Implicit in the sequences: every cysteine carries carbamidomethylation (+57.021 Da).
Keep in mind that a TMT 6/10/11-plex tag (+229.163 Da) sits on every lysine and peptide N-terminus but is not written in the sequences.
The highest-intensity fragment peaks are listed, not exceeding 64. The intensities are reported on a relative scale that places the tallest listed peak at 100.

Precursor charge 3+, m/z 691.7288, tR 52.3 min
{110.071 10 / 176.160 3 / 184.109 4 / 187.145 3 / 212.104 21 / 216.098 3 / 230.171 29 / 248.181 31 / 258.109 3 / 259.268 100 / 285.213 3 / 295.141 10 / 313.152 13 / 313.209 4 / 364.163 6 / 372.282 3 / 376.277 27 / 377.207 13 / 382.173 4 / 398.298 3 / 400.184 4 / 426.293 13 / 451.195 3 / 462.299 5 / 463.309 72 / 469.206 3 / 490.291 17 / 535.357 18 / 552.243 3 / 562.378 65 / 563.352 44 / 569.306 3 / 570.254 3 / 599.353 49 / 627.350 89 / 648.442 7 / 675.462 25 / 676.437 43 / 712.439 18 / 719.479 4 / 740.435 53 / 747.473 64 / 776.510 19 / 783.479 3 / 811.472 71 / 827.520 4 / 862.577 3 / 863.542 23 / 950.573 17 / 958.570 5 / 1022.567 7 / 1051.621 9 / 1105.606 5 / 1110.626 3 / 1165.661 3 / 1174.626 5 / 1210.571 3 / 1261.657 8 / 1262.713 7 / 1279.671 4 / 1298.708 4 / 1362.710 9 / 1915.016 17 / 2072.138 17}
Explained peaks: 627.350 [b_3]; 463.309 [y_2]; 811.472 [b_5]; 562.378 [y_3]; 747.473 [b_5-CH4SO]; 740.435 [b_4]; 599.353 [a_3]; 563.352 [b_3-CH4SO]; 676.437 [b_4-CH4SO]; 230.171 [intact tag]; 376.277 [y_1]; 675.462 [y_4]; 863.542 [y_6]; 212.104 [int. PN]; 776.510 [y_5]; 712.439 [a_4]; 490.291 [b_2]; 950.573 [y_7]; 313.152 [int. PNT]; 377.207 [b_1]; 426.293 [b_2-CH4SO]; 110.071 [immonium H]; 295.141 [int. PNT-H2O]; 1051.621 [y_8]; 1262.713 [y_10]; 1022.567 [b_7]; 958.570 [b_7-CH4SO]; 1105.606 [b_8-H2O]; 462.299 [a_2]; 400.184 [int. PNTS]; 1279.671 [b_10-H2O]; 184.109 [int. PN-CO]; 1165.661 [y_9]; 783.479 [a_5]; 216.098 [int. NT]
Call: M(+15.99)IHLAPNTSSTIVSK
Confidence: 0.99
Elemental formula: C85[13C]8H159N21[15N]2O27S
Theoretical neutral mass: 2072.1706 Da
Mass error: -2.9 ppm
Share of listed intensity explained: 76%
Protein's organism: Bacillus subtilis
Neutral mass: 2072.165 Da
Residues whose order the peaks leave open: none

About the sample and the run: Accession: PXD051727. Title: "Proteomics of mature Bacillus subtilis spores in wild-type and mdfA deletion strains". Material from Bacillus subtilis PY79 was analysed. The study asks how metabolic differentiation during sporulation, which depends on the mdfA (yjbA) gene, affects the proteome of mature Bacillus subtilis spores. Wild-type and mdfA deletion spores were labelled with two TMT10plex tags (129C and 130N), combined, and split into eight high-pH reversed-phase fractions. Sample details: strain: PY79; material: mature spores; extract: high pH reversed-phase peptide fraction; fraction: 8. Protease for the digest: trypsin. Instrument of acquisition: Orbitrap Fusion.